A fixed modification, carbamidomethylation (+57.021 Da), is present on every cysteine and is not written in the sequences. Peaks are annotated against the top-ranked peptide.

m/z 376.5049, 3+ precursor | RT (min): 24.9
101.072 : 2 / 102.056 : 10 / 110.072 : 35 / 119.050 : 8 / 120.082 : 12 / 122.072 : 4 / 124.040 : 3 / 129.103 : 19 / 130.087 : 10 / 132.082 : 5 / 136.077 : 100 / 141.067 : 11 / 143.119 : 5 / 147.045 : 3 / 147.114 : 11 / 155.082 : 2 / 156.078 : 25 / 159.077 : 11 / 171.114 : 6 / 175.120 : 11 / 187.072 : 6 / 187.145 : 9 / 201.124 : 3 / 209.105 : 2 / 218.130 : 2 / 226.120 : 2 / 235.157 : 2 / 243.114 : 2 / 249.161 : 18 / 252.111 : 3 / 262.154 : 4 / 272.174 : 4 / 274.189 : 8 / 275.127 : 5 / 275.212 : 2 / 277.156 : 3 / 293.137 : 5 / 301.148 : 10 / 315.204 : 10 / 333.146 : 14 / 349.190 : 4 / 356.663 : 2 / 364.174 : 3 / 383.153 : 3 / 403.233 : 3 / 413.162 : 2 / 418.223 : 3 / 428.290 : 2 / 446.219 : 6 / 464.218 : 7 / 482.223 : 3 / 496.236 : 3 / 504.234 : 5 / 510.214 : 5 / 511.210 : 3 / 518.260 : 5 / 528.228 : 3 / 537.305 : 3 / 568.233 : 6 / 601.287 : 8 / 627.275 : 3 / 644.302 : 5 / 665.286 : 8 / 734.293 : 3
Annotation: 136.077 (immonium Y), 110.072 (immonium H), 156.078 (y1), 249.161 (a2), 333.146 (y6²⁺), 159.077 (internal-GE-CO), 102.056 (immonium E), 301.148 (y6-CH4SO²⁺), 665.286 (y6), 601.287 (y6-CH4SO), 568.233 (y5), 171.114 (internal-LG), 187.072 (internal-GE), 504.234 (y5-CH4SO), 275.127 (y2-H2O), 293.137 (y2), 143.119 (internal-LG-CO), 510.214 (internal-PGM(ox)AH), 364.174 (y3), 511.210 (y4), 277.156 (b2), 155.082 (internal-PG), 209.105 (internal-AH), 413.162 (internal-GM(ox)AH)
Candidates:
- YLGEPGM(ox)AHH, probability 0.99
Modifications: oxidation on M7 | Formula: C49H70N14O15S | Monoisotopic mass: 1126.4866 Da | Error: +5.6 ppm | Intensity explained: 58% | Cleavages seen: 7 of 9 | Source protein: Cytochrome c oxidase subunit 4, mitochondrial (COX4, Q5ALV5) | Position in protein: 148-157 | Precursor neutral mass: 1126.493 Da | Order taken from the database: Y1-L2, G3-E4

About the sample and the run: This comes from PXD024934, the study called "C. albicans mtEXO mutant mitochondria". Organism: Candida albicans. Sample details: material: isolated mitochondria; extract: FASP trypsin digest. The peptides come from proteins digested with trypsin. Instrument: LTQ Orbitrap Elite (fragmentation by HCD).